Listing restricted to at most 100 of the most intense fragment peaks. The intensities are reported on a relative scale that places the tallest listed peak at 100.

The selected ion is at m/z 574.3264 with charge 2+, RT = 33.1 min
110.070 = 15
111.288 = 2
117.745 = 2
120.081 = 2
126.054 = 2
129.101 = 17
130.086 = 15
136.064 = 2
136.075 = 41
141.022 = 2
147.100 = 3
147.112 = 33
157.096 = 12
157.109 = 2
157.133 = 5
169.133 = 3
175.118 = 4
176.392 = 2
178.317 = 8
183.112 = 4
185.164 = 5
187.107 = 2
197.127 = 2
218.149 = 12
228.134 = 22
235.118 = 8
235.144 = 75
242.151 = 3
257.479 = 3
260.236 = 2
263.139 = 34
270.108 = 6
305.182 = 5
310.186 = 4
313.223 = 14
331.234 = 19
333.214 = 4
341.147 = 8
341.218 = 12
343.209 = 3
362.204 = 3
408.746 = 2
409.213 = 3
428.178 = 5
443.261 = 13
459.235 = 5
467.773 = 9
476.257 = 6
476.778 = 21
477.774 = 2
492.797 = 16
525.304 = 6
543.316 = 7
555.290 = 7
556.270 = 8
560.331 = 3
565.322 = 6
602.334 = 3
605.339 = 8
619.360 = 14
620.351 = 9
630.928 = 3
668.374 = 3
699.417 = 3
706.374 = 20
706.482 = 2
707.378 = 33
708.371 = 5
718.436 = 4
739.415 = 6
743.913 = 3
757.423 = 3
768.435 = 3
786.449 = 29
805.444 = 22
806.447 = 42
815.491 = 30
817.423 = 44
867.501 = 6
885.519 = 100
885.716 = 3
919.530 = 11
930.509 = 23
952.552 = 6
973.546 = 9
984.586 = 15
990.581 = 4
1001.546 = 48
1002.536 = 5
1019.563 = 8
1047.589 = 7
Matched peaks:
  147.11 y1
  218.15 y2
  331.23 y3
  543.32 y5
  699.42 y6
  786.45 y7
  885.52 y8
  443.26 y8++
  984.59 y9
  492.80 y9++
  263.14 b2
  362.20 b3
  605.34 b5
  817.42 b7
  409.21 b7++
  930.51 b8
  1001.55 b9
  129.10 y1-H2O
  130.09 y1-NH3
  313.22 y3-H2O
  525.30 y5-H2O
  768.44 y7-H2O
  867.50 y8-H2O
  235.14 a2
  973.55 a9
  565.32 precursor-H2O++
  187.11 internal VS
  343.21 internal VSR
  136.08 imm(Y)
Matches:
1. YVVSRPDLAK (0.99)
Molecular formula: C52H86N14O15 | Calculated monoisotopic mass: 1146.6397 Da | Precursor error: -1.3 ppm | Bonds covered: 8 of 9 | Precursor neutral mass: 1146.638 Da

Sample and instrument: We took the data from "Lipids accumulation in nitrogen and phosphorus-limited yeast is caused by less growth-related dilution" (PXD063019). The study's record names Yarrowia lipolytica and Rhodotorula toruloides. Sample details: strain: IFO0880; material: cells; method: label-free data-dependent acquisition, Orbitrap Fusion Lumos. The sample was digested using trypsin. Fragmentation used: HCD.